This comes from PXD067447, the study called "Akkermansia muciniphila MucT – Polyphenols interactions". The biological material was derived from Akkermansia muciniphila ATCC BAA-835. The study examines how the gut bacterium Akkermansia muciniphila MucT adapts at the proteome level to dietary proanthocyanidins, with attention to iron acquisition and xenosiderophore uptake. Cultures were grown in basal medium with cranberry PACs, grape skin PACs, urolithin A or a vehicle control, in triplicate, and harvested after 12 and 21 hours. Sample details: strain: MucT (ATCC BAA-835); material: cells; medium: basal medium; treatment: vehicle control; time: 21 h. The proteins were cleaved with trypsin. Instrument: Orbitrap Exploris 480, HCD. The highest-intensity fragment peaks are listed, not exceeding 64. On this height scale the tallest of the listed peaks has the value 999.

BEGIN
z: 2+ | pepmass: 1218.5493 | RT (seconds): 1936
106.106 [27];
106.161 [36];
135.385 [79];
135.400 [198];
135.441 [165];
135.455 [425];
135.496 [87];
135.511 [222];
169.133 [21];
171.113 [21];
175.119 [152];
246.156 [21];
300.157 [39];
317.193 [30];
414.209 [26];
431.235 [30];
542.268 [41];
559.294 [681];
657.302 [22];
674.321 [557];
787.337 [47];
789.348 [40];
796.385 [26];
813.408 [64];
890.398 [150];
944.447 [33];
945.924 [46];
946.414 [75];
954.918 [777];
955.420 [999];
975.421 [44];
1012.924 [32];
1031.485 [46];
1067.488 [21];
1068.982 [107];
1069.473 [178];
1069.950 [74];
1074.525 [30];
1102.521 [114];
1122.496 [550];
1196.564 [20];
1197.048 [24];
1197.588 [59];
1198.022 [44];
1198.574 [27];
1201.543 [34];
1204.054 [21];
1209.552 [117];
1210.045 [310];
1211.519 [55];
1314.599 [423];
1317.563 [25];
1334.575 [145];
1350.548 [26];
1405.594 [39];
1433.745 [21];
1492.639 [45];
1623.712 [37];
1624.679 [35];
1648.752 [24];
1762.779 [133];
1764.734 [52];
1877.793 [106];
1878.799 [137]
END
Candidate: VAELDERMSAPDFWDDQNAAR, almost certain, 99%
Mods: none | Calculated monoisotopic mass: 2435.0812 Da | Share of listed intensity explained: 74% | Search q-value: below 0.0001 | Organism: Akkermansia muciniphila | Precursor neutral mass: 2435.084 Da
Labelled peaks:
* 955.42 = y16^2 13C
* 954.92 = y16^2
* 559.29 = y5
* 674.32 = y6
* 1122.50 = y9
* 1314.60 = b12
* 1210.05 = precursor-NH3^2
* 175.12 = y1
* 890.40 = y15^2
* 1334.58 = y11
* 1878.80 = b16 13C
* 1762.78 = b15
* 1209.55 = precursor-H2O^2
* 1102.52 = b10
* 1068.98 = y18^2
* 1877.79 = b16
* 946.41 = y16-NH3^2
* 813.41 = b7
* 1031.49 = b9
* 1492.64 = y13
* 975.42 = y8
* 542.27 = y5-NH3
* 789.35 = y7
* 300.16 = b3
* 944.45 = b8
* 1074.53 = a10
* 317.19 = y3
* 431.24 = y4
* 414.21 = y4-NH3
* 796.39 = b7-NH3
* 1317.56 = y11-NH3
* 657.30 = b6
* 246.16 = y2
* 171.11 = b2